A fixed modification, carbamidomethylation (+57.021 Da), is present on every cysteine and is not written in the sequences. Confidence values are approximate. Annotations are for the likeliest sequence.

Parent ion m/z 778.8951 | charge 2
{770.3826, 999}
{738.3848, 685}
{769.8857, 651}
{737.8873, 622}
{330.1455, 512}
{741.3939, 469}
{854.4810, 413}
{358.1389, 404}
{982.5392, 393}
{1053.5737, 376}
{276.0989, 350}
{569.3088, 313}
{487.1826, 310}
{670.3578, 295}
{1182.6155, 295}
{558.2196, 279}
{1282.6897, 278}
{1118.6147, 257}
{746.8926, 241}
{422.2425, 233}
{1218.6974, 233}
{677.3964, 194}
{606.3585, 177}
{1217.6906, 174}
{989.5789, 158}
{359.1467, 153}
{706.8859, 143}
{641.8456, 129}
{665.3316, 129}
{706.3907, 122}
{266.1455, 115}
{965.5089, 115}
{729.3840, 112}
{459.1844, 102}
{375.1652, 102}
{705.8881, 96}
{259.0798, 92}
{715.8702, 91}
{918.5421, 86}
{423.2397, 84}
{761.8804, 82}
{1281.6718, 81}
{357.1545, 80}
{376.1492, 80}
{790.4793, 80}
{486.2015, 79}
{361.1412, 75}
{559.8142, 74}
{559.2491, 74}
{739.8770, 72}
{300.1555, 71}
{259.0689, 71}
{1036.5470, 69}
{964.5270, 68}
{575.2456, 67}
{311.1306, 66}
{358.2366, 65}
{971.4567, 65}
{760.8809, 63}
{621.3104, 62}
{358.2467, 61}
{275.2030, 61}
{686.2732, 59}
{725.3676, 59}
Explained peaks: 275.2030 y2 +KK, 422.2425 y3 +M[+15.9949], 569.3088 y4 +F, 670.3578 y5 +T, 741.3939 y6 +A, 854.4810 y7 +L, 982.5392 y8 +Q, 1053.5737 y9 +A, 1182.6155 y10 +E, 1281.6718 y11 +V, 276.0989 b2 +QM[+15.9949], 375.1652 b3 +V, 575.2456 b5 +EA, 358.2467 y3-CH4SO, 606.3585 y5-CH4SO, 677.3964 y6-CH4SO, 790.4793 y7-CH4SO, 918.5421 y8-CH4SO, 964.5270 y8-H2O, 965.5089 y8-NH3, 989.5789 y9-CH4SO, 1036.5470 y9-NH3, 1118.6147 y10-CH4SO, 1217.6906 y11-CH4SO, 259.0798 b2-NH3, 357.1545 b3-H2O, 358.1389 b3-NH3, 486.2015 b4-H2O, 487.1826 b4-NH3, 558.2196 b5-NH3, 686.2732 b6-NH3, 971.4567 b9-NH3, 746.8926 p-CH4SO 2+, 769.8857 p-H2O 2+, 770.3826 p-NH3 2+, 300.1555 int VEA, 376.1492 int M[+15.9949]VE, 1218.6974 y11-CH4SO isotope
First choice: QM[+15.9949]VEAQLATFM[+15.9949]KK
Certainty: 0.99
Also possible: none
Molecular formula: C67H113N17O21S2; Monoisotopic mass: 1555.7738 Da; Precursor error: +1.2 ppm; Cleavages seen: 10 of 12; From protein: Protein S100-A9 (S100a9, P31725); Location: 40-52; Observed mass: 1555.776 Da

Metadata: Sample: Mus musculus. The sample: material: spleen macrophages; health: beta-thalassemia; genotype: Hbbth3/+ (heterozygous beta1/beta2 globin deletion). Cleaved with trypsin. The peptides were measured on timsTOF Pro 2.